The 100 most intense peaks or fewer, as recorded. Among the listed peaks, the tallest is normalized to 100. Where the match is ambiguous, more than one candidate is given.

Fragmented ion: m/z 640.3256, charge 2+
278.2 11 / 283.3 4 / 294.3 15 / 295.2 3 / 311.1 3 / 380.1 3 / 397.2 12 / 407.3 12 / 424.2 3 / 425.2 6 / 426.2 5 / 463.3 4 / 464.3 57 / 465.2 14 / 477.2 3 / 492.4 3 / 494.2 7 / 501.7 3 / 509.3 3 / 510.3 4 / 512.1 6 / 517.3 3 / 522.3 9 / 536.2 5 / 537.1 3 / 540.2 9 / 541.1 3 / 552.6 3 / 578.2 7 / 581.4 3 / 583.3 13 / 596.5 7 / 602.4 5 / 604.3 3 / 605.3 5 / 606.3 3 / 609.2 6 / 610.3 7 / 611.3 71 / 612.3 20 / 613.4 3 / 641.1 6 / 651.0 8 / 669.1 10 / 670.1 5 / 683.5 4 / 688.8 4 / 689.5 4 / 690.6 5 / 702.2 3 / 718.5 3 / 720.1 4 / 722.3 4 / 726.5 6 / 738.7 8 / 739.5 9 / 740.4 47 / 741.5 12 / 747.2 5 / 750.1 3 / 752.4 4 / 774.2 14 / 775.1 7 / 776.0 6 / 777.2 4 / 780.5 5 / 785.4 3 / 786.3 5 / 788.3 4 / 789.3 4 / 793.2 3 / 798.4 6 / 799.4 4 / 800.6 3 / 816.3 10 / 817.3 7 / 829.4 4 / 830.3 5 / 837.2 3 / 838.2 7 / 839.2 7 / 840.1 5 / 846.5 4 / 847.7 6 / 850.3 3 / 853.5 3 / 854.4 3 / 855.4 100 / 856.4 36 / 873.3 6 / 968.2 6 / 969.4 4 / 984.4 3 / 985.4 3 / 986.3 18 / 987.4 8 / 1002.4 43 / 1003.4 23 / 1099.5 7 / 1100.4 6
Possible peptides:
1) GGYFDEFGIIR(+6.02) - firm
Molecular formula: C54[13C]6H84N14O17
Calculated monoisotopic mass: 1278.6340 Da
Explained intensity: 64%
Bonds covered: 9 of 10
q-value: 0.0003
Protein: Glucose-6-phosphate 1-dehydrogenase (G6PD, P11413)
Location: 247-257
Protein's organism: Homo sapiens
Order not fixed by the main ion series: none
Fragment matches: 855.4 y7, 611.3 y5, 464.3 y4, 740.4 y6, 1002.4 y8, 856.4 y7 isotope, 1003.4 y8 isotope, 612.3 y5 isotope, 986.3 b9, 294.3 y2, 465.2 y4 isotope, 583.3 y9^2+, 397.2 a4, 407.3 y3, 741.5 y6 isotope, 278.2 b3, 816.3 b7, 669.1 b6, 540.2 b5, 522.3 b5-H2O, 987.4 b9 isotope, 817.3 b7 isotope, 1099.5 b10, 873.3 b8, 425.2 b4, 670.1 b6 isotope, 541.1 b5 isotope

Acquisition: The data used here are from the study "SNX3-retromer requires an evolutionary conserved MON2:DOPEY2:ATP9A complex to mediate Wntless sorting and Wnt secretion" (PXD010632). Derived from Homo sapiens. Sample conditions: strain: RPE-1; material: cell lysate; extract: GFP nanotrap immunoprecipitation; silac channels: GFP (light), GFP-SNX3 (medium), GFP-SNX12 (heavy). Digestion protease: trypsin. MS/MS on LTQ Orbitrap Velos, fragmentation by CID. Fragment masses are of low resolution, good to about 0.5 m/z.